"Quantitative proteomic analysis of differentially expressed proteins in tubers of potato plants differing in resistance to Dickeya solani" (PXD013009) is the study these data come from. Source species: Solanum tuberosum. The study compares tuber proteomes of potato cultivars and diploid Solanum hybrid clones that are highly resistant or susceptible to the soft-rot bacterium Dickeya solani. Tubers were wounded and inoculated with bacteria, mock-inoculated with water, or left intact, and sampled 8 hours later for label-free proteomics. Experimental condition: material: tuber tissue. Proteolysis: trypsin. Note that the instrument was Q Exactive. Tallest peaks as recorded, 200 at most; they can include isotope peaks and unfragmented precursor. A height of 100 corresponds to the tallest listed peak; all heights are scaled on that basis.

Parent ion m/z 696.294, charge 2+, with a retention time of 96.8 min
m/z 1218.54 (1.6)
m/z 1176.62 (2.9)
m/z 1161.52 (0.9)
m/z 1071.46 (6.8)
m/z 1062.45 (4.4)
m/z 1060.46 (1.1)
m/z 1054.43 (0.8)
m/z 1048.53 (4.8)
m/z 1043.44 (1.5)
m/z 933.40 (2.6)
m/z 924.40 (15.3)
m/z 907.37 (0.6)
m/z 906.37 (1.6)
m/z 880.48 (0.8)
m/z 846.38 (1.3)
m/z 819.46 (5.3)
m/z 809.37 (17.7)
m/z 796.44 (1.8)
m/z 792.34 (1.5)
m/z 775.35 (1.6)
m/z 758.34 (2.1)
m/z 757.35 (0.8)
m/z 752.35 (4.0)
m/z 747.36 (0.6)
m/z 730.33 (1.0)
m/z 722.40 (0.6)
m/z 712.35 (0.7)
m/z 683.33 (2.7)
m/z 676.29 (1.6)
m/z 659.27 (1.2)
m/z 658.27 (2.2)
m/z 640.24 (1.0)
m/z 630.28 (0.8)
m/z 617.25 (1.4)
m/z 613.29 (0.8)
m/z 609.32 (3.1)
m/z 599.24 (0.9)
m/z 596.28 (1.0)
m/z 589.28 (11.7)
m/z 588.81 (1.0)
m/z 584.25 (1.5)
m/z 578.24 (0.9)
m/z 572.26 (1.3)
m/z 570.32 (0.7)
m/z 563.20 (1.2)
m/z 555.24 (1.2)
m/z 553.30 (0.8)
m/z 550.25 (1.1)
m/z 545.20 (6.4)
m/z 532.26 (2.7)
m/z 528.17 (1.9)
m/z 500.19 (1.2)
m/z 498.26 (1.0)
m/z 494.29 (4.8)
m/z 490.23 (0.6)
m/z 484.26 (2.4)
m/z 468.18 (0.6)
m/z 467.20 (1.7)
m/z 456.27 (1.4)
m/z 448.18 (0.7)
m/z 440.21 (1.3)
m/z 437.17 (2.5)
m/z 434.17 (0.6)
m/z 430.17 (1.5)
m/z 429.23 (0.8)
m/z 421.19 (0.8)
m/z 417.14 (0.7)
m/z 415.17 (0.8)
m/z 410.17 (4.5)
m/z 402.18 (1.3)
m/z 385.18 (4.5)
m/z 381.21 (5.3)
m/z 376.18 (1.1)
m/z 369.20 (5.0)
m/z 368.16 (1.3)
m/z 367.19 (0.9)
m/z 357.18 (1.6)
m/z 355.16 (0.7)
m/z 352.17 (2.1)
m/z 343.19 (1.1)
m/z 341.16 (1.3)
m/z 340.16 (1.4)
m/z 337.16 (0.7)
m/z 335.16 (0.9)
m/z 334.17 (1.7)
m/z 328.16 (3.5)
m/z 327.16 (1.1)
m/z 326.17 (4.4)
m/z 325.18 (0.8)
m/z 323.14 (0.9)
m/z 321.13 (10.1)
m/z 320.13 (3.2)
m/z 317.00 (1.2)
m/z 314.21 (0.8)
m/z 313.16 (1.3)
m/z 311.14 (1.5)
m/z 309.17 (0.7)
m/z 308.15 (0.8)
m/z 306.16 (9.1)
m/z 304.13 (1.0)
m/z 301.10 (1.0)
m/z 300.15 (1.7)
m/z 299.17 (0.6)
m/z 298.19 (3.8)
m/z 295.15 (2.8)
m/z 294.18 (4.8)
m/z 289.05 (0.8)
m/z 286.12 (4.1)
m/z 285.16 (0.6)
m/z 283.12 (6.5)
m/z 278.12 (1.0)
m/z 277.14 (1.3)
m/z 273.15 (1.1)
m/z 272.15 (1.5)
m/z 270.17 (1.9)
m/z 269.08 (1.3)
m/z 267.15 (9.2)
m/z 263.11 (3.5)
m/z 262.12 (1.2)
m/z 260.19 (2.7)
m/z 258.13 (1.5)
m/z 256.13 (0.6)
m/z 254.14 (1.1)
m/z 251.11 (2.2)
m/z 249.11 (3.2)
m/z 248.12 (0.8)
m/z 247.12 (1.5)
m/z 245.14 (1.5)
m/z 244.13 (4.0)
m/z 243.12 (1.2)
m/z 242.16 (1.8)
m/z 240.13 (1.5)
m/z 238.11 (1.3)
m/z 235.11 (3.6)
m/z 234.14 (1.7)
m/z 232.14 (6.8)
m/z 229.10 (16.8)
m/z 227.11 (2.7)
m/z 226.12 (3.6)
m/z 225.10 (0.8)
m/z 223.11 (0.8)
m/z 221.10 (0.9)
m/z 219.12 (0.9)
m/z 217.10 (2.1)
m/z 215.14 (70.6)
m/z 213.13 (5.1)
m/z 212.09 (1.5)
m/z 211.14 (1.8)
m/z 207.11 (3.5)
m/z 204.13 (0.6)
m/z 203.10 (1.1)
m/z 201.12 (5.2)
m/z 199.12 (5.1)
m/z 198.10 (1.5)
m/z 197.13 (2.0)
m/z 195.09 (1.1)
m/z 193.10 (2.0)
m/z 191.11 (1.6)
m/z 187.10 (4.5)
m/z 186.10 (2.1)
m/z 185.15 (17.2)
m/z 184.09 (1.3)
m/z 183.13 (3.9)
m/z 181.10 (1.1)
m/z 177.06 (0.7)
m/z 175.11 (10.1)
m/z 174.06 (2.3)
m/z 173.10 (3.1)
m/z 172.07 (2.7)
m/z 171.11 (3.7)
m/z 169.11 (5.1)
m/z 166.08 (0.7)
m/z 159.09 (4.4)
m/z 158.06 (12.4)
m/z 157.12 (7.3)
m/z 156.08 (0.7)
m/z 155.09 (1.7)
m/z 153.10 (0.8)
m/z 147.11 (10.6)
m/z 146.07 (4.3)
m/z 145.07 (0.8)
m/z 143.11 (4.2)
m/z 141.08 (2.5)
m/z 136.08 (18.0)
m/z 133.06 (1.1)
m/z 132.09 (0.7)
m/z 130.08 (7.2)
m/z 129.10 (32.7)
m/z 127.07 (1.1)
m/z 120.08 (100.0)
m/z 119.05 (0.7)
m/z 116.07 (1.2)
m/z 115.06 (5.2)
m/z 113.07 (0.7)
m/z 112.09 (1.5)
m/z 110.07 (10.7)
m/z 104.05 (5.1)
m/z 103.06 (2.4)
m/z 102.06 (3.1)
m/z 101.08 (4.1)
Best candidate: [Acetyl]-MFFDGYGYHGR
Conf.: almost certain
Modified residues: acetylation on the N-terminus
Chemical formula: C65H82N16O17S
Theoretical neutral mass: 1390.5765 Da
Intensity explained: 32%
Backbone bonds with an ion: 9 of 10
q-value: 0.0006
Measured neutral mass: 1390.573 Da
What each peak is: 232.14 y2; 369.20 y3; 532.26 y4; 589.28 y5; 295.15 y5++; 752.35 y6; 809.37 y7; 924.40 y8; 1071.46 y9; 1218.54 y10; 321.13 b2; 640.24 b5; 352.17 y3-NH3; 572.26 y5-NH3; 792.34 y7-NH3; 906.37 y8-H2O; 1054.43 y9-NH3; 146.07 a1; 410.17 int FFD; 415.17 int GYHG; 104.05 imm M; 110.07 imm H; 112.09 imm R-NH3; 120.08 imm F; 136.08 imm Y; 907.37 y8-H2O iso1